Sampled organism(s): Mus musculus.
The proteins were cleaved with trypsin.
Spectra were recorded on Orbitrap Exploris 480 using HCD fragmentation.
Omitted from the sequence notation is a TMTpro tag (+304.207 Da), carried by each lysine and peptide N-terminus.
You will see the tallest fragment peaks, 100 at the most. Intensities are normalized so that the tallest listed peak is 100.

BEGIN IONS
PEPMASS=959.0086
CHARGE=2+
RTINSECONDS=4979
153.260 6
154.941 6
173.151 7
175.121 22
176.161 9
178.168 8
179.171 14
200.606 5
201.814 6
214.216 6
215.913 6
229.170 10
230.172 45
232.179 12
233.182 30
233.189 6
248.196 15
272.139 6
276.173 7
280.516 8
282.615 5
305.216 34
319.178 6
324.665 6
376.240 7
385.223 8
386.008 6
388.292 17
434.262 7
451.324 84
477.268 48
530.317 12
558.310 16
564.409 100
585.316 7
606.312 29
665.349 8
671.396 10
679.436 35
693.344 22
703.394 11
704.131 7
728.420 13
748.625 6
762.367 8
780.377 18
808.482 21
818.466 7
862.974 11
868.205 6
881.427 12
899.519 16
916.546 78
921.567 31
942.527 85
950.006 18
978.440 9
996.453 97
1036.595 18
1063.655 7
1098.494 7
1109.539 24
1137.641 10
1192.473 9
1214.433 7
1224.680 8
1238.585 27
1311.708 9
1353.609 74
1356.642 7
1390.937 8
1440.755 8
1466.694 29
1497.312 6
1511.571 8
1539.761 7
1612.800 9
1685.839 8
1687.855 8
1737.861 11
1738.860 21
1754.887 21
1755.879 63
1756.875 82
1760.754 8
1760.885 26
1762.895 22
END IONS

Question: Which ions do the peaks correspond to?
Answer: y1 (451.324); y2 (564.409); y3 (679.436); y4 (808.482); y5 (921.567); y6 (1036.595); y7 (1137.641); y8 (1224.680); y9 (1311.708); y10 (1440.755); b2 (477.268); b3 (606.312); b4 (693.344); b5 (780.377); b6 (881.427); b7 (996.453); b8 (1109.539); b9 (1238.585); b10 (1353.609); b11 (1466.694); b5-H2O (762.367); b7-H2O (978.440); a4 (665.349); parent-H2O^2+ (950.006); whole tag (305.216)

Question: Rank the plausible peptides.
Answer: GDESSTDLEDLK
Posterior probability: 0.99

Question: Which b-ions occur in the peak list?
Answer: b2, b3, b4, b5, b6, b7, b8, b9, b10 and b11.

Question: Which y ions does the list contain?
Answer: y1, y2, y3, y4, y5, y6, y7, y8, y9 and y10.